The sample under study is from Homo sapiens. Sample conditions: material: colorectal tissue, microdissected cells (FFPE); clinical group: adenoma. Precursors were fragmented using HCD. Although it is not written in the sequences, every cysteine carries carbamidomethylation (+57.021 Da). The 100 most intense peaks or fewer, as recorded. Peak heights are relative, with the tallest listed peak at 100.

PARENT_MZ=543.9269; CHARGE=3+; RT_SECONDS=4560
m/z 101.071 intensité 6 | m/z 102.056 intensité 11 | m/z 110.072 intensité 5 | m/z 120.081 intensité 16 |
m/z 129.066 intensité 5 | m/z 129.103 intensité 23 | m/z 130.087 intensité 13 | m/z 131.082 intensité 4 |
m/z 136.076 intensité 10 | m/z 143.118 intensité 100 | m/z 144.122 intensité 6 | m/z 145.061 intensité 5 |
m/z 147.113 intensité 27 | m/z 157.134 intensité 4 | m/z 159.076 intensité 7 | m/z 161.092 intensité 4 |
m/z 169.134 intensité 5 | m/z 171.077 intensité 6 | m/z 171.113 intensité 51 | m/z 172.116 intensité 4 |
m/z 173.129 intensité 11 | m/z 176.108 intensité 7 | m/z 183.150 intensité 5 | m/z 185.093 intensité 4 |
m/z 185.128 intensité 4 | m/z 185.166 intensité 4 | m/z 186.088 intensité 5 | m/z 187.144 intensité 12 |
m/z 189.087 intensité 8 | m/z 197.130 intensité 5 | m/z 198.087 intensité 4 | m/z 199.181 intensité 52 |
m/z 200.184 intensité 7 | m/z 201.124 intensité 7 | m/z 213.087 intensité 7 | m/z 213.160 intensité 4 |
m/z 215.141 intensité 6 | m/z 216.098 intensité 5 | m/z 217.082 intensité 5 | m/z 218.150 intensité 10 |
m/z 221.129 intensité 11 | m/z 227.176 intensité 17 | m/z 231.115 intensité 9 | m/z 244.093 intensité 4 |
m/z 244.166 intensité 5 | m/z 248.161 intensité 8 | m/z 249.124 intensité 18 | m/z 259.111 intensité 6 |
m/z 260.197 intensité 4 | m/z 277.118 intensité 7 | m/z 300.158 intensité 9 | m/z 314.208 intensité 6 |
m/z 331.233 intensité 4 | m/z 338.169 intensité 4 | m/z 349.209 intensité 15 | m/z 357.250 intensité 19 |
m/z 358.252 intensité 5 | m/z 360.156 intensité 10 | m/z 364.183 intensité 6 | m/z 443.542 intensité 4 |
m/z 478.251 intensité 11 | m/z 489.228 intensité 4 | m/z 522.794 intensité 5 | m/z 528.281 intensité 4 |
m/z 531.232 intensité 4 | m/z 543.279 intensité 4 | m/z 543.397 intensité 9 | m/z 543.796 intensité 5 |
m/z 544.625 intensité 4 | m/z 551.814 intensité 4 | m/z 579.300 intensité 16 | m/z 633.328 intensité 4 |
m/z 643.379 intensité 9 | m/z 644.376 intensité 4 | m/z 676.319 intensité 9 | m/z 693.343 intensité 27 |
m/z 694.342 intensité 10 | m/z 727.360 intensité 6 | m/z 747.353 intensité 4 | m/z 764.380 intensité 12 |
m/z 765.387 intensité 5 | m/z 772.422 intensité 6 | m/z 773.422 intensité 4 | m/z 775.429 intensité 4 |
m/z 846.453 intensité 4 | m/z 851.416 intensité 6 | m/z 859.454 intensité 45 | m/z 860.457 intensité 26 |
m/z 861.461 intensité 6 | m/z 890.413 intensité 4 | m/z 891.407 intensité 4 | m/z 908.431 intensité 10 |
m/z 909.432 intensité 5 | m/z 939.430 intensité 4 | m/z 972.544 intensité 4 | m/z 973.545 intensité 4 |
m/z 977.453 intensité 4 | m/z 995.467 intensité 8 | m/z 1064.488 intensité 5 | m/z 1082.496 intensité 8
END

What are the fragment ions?
147.113 y1 | 248.161 y2 | 349.209 y3 | 478.251 y4 | 579.300 y5 | 693.343 y6 | 764.380 y7 | 851.416 y8 | 908.431 y9 | 995.467 y10 | 1082.496 y11 | 171.113 b2 | 300.158 b3 | 129.103 y1-H2O | 130.087 y1-NH3 | 231.115 y4-NH3²⁺ | 676.319 y6-NH3 | 338.169 y6-H2O²⁺ | 747.353 y7-NH3 | 977.453 y10-H2O | 489.228 y10-H2O²⁺ | 1064.488 y11-H2O | 143.118 a2 | 131.082 internal-SA-CO | 145.061 internal-SG | 159.076 internal-SA | 161.092 internal-TS-CO | 171.077 internal-TS-H2O | 186.088 internal-AN | 189.087 internal-TS | 198.087 internal-NT-H2O | 216.098 internal-NT | 221.129 internal-FT-CO | 249.124 internal-FT | 259.111 internal-EF-H2O | 277.118 internal-EF | 102.056 E immonium | 120.081 F immonium | 144.122 a2 iso1 | 172.116 b2 iso1 | 694.342 y6 iso1 | 765.387 y7 iso1 | 909.432 y9 iso1

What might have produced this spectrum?
GLEFTSSGSANTETTK, 0.99